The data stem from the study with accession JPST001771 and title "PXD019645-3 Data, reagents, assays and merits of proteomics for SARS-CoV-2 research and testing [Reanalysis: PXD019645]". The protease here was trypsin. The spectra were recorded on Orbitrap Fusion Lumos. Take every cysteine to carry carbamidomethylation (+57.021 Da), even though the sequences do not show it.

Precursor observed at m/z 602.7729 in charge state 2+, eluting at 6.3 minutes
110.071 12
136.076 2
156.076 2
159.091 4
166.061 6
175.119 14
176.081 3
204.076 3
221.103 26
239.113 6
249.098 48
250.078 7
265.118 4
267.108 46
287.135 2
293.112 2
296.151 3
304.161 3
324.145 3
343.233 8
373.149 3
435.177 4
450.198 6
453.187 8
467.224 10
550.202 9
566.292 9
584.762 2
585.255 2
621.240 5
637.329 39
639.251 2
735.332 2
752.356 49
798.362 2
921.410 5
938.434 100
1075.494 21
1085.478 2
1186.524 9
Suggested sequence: EHWDAVYER 99%
Mods: none; Molecular formula: C54H73N15O17; Monoisotopic mass: 1203.5309 Da; Share of listed intensity explained: 85%; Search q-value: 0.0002; Observed mass: 1203.531 Da
Labelled peaks:
  110.071 immonium H
  136.076 immonium Y
  159.091 immonium W
  175.119 y1
  239.113 a2
  249.098 b2-H2O
  265.118 int. YE-CO
  267.108 b2
  287.135 y2-NH3
  293.112 int. YE
  296.151 int. HW-CO
  304.161 y2
  324.145 int. HW
  373.149 int. WDA
  435.177 b3-H2O
  450.198 y3-NH3
  453.187 b3
  467.224 y3
  550.202 b4-H2O
  566.292 y4
  621.240 b5-H2O
  637.329 y5
  639.251 b5
  735.332 y6-NH3
  752.356 y6
  921.410 y7-NH3
  938.434 y7
  1075.494 y8